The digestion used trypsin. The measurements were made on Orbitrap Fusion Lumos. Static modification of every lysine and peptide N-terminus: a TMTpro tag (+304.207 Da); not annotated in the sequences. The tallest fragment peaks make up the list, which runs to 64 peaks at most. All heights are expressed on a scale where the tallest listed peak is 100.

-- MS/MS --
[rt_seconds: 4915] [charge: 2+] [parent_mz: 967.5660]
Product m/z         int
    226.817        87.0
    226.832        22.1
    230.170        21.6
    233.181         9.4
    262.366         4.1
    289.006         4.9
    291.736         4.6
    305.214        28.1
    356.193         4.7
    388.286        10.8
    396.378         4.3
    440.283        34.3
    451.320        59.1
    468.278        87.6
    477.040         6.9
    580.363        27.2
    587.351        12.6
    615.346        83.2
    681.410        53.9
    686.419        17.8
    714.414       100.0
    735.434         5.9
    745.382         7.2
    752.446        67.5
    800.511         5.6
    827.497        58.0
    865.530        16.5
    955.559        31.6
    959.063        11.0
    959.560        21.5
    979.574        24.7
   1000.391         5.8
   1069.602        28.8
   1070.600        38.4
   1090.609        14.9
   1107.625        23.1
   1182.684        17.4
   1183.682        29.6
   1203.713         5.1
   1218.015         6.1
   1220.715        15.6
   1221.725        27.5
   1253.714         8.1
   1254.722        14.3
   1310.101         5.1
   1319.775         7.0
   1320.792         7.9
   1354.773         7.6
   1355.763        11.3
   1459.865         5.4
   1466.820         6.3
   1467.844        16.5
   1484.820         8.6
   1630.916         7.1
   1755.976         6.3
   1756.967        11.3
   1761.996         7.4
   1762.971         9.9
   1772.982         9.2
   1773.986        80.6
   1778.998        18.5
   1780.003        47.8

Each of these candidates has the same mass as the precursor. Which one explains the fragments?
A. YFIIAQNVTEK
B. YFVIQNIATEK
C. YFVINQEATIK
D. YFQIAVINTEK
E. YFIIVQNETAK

B, sequence YFVIQNIATEK. The counts of b and y ions that match are 8 for A, 18 for B, 10 for C, 8 for D and 6 for E.

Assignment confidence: high, 99%
Peak identities: y1 451.320 | y2 580.363 | y3 681.410 | y4 752.446 | y5 865.530 | y6 979.574 | y7 1107.625 | y8 1220.715 | y9 1319.775 | b1 468.278 | b2 615.346 | b3 714.414 | b4 827.497 | b5 955.559 | b6 1069.602 | b7 1182.684 | b8 1253.714 | b9 1354.773 | y7-17 1090.609 | a1 440.283 | a2 587.351 | a3 686.419 | internal IQN 356.193 | tag ion 305.214 | b6 13C 1070.600